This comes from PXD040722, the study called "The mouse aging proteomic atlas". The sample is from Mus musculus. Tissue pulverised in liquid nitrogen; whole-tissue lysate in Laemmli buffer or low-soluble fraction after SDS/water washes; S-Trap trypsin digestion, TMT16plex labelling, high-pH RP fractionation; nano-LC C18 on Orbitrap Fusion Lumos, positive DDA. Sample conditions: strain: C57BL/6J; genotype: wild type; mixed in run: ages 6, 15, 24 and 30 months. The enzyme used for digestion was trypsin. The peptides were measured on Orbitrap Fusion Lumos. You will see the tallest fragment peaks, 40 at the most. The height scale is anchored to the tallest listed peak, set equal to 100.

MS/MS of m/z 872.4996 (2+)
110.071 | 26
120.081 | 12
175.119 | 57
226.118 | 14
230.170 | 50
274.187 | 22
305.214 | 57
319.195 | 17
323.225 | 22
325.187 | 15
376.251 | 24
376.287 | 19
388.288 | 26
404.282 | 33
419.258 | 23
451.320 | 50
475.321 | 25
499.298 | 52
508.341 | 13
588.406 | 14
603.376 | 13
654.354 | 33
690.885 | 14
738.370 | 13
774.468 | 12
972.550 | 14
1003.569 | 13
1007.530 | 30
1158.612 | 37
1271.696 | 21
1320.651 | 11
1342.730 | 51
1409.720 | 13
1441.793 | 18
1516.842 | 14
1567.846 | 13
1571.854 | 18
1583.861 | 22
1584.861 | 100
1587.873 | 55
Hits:
#1 [+304.2071]-NLAESALLEPQVR, 0.99
PTMs: a TMTpro tag on the N-terminus
Precursor error: -0.3 ppm
Explained intensity: 23%
Bond coverage: 6 of 12
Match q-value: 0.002
From protein: Transmembrane protein 268 (Tmem268, Q8R239)
Position in protein: 81-93
Taxon: Mus musculus
Order not shown by the fragments: L2-A3, E4-L7, L8-E9, P10-Q11
Ion assignments: 175.119 -> y1, 305.214 -> cleaved tag, 499.298 -> y4, 419.258 -> b1, 274.187 -> y2, 325.187 -> internal PQV, 603.376 -> b3, 1003.569 -> b7